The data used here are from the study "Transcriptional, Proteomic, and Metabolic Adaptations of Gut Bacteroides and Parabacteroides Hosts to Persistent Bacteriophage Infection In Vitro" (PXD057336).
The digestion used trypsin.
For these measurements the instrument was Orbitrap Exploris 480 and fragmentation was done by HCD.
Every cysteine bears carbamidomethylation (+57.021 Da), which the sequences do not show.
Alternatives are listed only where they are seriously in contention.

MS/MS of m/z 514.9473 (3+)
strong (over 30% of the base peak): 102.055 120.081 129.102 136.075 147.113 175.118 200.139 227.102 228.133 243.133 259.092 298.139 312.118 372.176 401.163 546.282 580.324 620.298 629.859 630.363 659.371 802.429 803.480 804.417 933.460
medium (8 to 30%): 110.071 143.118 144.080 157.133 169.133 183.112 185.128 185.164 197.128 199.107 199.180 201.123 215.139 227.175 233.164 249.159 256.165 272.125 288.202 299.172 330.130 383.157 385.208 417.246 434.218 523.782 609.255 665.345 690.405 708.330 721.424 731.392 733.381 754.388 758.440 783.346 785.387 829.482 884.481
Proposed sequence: FVNNAPAAVLELER
Probability: 0.45
Other contenders: FVNNAPAAVIELER (0.45)
Leucine and isoleucine cannot be told apart here.
Neutral mass: 1541.820 Da
Fragment annotation (top candidate): 102.055 immonium E, 120.081 immonium F, 175.118 y1, 417.246 y3, 546.282 y4, 659.371 y5, 758.440 y6, 785.387 b8, 829.482 y7